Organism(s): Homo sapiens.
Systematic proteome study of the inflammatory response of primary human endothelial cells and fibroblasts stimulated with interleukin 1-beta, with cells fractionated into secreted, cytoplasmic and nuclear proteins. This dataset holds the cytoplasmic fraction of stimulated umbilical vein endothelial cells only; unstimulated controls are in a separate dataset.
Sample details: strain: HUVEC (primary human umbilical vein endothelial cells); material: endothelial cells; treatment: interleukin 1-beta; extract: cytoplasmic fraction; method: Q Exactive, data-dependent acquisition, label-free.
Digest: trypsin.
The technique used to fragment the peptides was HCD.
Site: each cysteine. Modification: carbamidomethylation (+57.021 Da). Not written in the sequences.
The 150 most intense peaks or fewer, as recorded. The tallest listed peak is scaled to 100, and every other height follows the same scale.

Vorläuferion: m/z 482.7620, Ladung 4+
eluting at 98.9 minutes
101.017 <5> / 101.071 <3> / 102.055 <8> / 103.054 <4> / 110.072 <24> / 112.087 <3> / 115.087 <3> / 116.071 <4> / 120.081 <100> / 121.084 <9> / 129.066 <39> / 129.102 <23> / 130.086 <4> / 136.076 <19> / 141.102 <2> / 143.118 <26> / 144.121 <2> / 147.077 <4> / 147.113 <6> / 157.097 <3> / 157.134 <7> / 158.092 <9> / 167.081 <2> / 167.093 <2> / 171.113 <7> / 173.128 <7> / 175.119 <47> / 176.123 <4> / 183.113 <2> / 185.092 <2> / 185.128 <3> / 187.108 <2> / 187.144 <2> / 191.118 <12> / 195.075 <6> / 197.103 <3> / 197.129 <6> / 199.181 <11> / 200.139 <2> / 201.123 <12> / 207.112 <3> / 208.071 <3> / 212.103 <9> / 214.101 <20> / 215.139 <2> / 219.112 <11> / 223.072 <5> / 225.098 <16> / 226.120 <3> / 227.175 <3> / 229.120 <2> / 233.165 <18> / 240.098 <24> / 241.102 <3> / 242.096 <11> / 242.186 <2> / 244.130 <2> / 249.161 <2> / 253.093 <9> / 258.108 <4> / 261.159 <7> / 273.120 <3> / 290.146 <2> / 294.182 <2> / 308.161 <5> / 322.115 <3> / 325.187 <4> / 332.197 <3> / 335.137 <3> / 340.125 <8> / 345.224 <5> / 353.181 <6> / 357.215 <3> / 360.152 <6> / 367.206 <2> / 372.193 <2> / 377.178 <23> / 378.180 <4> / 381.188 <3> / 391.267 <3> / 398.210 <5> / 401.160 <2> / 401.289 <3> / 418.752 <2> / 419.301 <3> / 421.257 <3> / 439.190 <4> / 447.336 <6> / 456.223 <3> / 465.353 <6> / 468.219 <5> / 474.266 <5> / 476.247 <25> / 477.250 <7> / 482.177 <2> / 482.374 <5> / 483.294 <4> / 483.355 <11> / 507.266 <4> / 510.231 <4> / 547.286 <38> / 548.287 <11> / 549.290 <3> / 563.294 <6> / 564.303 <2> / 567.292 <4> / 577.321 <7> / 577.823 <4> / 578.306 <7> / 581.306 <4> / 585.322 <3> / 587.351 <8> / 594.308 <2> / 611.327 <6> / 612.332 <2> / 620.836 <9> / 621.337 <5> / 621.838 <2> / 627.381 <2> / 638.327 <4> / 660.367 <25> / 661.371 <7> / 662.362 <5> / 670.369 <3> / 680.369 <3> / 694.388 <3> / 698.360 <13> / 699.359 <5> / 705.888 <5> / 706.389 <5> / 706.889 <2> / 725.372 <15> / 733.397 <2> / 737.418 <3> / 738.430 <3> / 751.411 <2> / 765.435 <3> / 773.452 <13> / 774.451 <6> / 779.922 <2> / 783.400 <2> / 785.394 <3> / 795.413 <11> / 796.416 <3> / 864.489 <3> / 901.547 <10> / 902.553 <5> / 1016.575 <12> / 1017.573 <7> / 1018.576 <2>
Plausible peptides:
  EQLFAVSHDKLLAVSDR (prob. 0.99)
Elemental formula: C85H138N24O27; Monoisotopic mass: 1927.0163 Da; Matched intensity: 60%; Backbone bonds with an ion: 14 of 16; Protein: Presequence protease, mitochondrial (PITRM1, Q5JRX3); Protein positions: 991-1007; Taxon: Homo sapiens; Precursor neutral mass: 1927.019 Da; Order not fixed by the main ion series: E1-Q2, L3-F4
Fragment matches: 101.071 is immonium Q, 102.055 is a1, 110.072 is immonium H, 112.087 is immonium R-NH3, 120.081 is immonium F, 121.084 is immonium F 13C, 143.118 is internal-AV-CO, 144.121 is internal-AV-CO 13C, 157.134 is internal-LA-CO, 158.092 is y1-NH3, 171.113 is internal-AV, 175.119 is y1, 176.123 is y1 13C, 185.128 is internal-LA, 187.108 is internal-VS, 191.118 is internal-FA-CO, 197.103 is internal-SH-CO, 199.181 is internal-LL-CO, 219.112 is internal-FA, 225.098 is internal-SH, 227.175 is internal-LL, 233.165 is internal-LF-CO, 240.098 is b2-H2O, 241.102 is b2-H2O 13C, 242.186 is internal-KL, 244.130 is internal-DK, 253.093 is internal-HD, 258.108 is b2, 261.159 is internal-LF, 273.120 is y2-NH3, 290.146 is y2, 322.115 is internal-SHD-H2O, 332.197 is internal-LFA, 340.125 is internal-SHD, 353.181 is b3-H2O, 357.215 is internal-DKL, 360.152 is y3-NH3, 377.178 is y3, 378.180 is y3 13C, 381.188 is internal-HDK, 439.190 is internal-VSHD, 468.219 is internal-SHDK, 476.247 is y4, 477.250 is y4 13C, 547.286 is y5, 548.287 is y5 13C, 549.290 is y5 13C2, 577.321 is y10^2, 577.823 is y10^2 13C, 620.836 is y11^2, 621.337 is y11^2 13C, 621.838 is y11^2 13C2, 660.367 is y6, 661.371 is y6 13C, 670.369 is y12^2, 705.888 is y13^2, 706.389 is y13^2 13C, 706.889 is y13^2 13C2, 773.452 is y7, 774.451 is y7 13C, 901.547 is y8, 902.553 is y8 13C, 1016.575 is y9, 1017.573 is y9 13C, 1018.576 is y9 13C2